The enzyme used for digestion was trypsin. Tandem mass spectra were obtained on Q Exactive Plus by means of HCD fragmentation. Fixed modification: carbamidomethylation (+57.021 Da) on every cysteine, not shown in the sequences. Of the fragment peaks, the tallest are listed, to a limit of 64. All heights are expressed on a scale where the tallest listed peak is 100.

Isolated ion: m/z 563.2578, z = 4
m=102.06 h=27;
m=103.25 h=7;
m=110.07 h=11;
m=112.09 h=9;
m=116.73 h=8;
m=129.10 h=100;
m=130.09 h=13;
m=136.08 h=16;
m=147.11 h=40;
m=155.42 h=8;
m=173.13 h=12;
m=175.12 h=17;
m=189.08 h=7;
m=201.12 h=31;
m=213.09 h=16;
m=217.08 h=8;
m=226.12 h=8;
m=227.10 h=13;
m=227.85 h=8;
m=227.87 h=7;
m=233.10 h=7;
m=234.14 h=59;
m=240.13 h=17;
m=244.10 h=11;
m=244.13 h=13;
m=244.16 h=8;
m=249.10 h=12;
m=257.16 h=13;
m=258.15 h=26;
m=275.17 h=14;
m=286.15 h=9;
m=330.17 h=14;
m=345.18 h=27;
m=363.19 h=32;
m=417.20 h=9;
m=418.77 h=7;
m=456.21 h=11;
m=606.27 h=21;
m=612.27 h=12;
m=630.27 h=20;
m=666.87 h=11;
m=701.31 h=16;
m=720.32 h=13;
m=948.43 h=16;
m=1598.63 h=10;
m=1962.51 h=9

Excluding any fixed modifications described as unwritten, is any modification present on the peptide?
Modifications to report: none.

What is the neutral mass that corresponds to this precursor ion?
It is 2249.002 Da, since (m/z − 1.00728) × 4 gives that value.

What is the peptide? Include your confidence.
1. KDPDSSATNEEKDLNSEDQK (near certain, 99%)

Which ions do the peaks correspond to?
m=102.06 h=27 imm. E;
m=103.25 h=7 unassigned;
m=110.07 h=11 unassigned;
m=112.09 h=9 unassigned;
m=116.73 h=8 unassigned;
m=129.10 h=100 y1-H2O;
m=130.09 h=13 y1-NH3;
m=136.08 h=16 unassigned;
m=147.11 h=40 y1;
m=155.42 h=8 unassigned;
m=173.13 h=12 unassigned;
m=175.12 h=17 unassigned;
m=189.08 h=7 unassigned;
m=201.12 h=31 unassigned;
m=213.09 h=16 unassigned;
m=217.08 h=8 unassigned;
m=226.12 h=8 b2-H2O;
m=227.10 h=13 b2-NH3;
m=227.85 h=8 unassigned;
m=227.87 h=7 unassigned;
m=233.10 h=7 unassigned;
m=234.14 h=59 unassigned;
m=240.13 h=17 unassigned;
m=244.10 h=11 unassigned;
m=244.13 h=13 b2;
m=244.16 h=8 unassigned;
m=249.10 h=12 unassigned;
m=257.16 h=13 y2-H2O;
m=258.15 h=26 y2-NH3;
m=275.17 h=14 y2;
m=286.15 h=9 unassigned;
m=330.17 h=14 unassigned;
m=345.18 h=27 unassigned;
m=363.19 h=32 unassigned;
m=417.20 h=9 y7++;
m=418.77 h=7 unassigned;
m=456.21 h=11 b4;
m=606.27 h=21 y5;
m=612.27 h=12 b6-H2O;
m=630.27 h=20 b6;
m=666.87 h=11 unassigned;
m=701.31 h=16 b7;
m=720.32 h=13 y6;
m=948.43 h=16 y8;
m=1598.63 h=10 unassigned;
m=1962.51 h=9 unassigned

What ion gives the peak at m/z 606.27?
The signal at m/z 606.27 corresponds to y5, namely the last 5 residues (SEDQK), charge 1+.

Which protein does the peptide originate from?
Angiogenic factor with G patch and FHA domains 1 (AGGF1, Q8N302), residues 279 to 298.

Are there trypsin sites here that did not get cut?
2 (after K1 and K12).